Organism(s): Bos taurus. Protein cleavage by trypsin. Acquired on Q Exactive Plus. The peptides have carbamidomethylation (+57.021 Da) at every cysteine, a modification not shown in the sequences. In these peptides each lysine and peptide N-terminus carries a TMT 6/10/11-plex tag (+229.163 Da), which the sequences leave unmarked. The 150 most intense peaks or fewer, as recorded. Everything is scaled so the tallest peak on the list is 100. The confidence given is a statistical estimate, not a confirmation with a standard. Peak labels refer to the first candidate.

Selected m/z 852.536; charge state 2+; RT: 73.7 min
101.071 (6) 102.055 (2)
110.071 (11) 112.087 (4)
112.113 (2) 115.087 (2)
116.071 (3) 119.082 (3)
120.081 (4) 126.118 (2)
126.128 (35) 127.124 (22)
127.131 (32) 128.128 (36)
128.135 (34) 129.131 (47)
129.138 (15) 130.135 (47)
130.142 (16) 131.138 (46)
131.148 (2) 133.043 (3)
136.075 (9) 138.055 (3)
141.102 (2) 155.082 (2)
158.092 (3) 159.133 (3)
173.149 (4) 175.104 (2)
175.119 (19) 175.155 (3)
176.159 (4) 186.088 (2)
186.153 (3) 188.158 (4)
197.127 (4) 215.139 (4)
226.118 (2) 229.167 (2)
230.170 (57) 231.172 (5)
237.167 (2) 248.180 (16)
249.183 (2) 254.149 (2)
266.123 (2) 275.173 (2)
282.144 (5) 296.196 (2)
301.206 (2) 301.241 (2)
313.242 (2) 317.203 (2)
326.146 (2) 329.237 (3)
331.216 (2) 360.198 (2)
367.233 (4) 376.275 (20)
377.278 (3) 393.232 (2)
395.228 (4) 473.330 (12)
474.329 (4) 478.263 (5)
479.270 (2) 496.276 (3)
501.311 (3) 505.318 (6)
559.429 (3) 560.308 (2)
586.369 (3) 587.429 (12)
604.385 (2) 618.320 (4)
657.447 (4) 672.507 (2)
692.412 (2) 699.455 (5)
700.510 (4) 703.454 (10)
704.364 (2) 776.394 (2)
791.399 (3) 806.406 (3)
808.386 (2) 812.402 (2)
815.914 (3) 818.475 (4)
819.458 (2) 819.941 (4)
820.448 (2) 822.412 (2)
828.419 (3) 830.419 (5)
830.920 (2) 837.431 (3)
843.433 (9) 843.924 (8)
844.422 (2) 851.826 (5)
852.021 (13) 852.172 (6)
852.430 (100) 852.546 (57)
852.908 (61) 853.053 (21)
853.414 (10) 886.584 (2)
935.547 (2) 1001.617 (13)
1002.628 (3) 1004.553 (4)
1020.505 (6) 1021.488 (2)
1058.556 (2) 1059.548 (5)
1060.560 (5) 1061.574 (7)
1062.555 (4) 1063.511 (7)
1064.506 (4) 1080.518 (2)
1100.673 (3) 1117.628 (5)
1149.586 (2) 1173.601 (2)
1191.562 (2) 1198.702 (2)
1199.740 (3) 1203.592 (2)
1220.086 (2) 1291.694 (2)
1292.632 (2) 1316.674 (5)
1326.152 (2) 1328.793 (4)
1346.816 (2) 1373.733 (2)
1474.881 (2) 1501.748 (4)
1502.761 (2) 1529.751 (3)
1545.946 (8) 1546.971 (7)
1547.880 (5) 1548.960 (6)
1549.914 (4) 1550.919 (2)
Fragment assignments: tag ion (230.170); reporter ion (130.135); reporter ion (129.131); reporter ion (131.138); reporter ion (128.128); reporter ion (126.128); reporter ion (128.135); reporter ion (127.131); reporter ion (127.124); y1 (376.275); reporter ion (130.142); reporter ion (129.138); b4 (1001.617); b1 (587.429); y4 (703.454); y2 (505.318); y7 (1117.628); tag ion iso1 (231.172); y6 (1004.553); b7 (1328.793); b2 (700.510); y5 (818.475); b5 (1100.673); a1 (559.429); b6 (1199.740); b4++ (501.311); b4 iso1 (1002.628); y1 iso1 (377.278); y3-H2O (586.369); y3 (604.385); a2 (672.507); imm. E (102.055); reporter ion (126.118); reporter ion (131.148); b3 (886.584)
Peptide: KIWDVVEK
Match probability: 99%
Chemical formula: C72[13C]12H137N14[15N]3O19; Calculated mass: 1703.0590 Da; Intensity explained: 44%; Backbone bonds with an ion: 7 of 7; Protein: Complement C3 (C3, Q2UVX4); Precursor neutral mass: 1703.057 Da